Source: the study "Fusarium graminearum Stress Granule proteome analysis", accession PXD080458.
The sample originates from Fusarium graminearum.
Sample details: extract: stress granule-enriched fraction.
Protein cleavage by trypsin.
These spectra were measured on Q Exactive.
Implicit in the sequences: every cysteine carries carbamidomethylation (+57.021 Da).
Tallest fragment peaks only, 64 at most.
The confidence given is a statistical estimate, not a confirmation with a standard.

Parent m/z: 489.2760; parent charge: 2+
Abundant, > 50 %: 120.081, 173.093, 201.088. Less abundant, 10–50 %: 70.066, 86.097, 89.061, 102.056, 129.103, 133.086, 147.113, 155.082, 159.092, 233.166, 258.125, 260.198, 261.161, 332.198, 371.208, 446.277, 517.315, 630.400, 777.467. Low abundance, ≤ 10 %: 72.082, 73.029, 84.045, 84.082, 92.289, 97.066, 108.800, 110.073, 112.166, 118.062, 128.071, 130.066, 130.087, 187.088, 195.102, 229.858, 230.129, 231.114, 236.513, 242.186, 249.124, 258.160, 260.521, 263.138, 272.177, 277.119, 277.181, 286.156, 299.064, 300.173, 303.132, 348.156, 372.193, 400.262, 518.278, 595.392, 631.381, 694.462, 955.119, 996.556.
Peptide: AEFLAWLK
Reliability: 0.99
Lower-ranked matches: none close
PTMs: none
Calculated mass: 976.5382 Da
Precursor error: -0.8 ppm
Intensity explained: 78%
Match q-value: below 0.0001
Protein match: ABC transporter domain-containing protein (FUG_LOCUS122212, A0A2H3HE06)
Location: 171-178
Precursor neutral mass: 976.537 Da
Residues whose order the peaks leave open: A1-E2
Labelled peaks:
a2: 173.093
Imm-F: 120.081
b2: 201.088
Imm-E: 102.056
y4: 517.315
Imm-W: 159.092
y2: 260.198
y6: 777.467
Imm-L/I: 86.097
y5: 630.400
y3: 446.277
y1: 147.113
internal FLA: 332.198
internal AW: 258.125
internal FL-CO: 233.166
internal FL: 261.161
internal LAW: 371.208
y1-H2O: 129.103
y1-NH3: 130.087
b3: 348.156
Imm-E-H2O: 84.045
internal FLAW: 518.278
Imm-K-NH3: 84.082
internal WL-CO: 272.177
y2-H2O: 242.186
internal AW-CO: 230.129
internal EF: 277.119
internal WL: 300.173
internal EF-CO: 249.124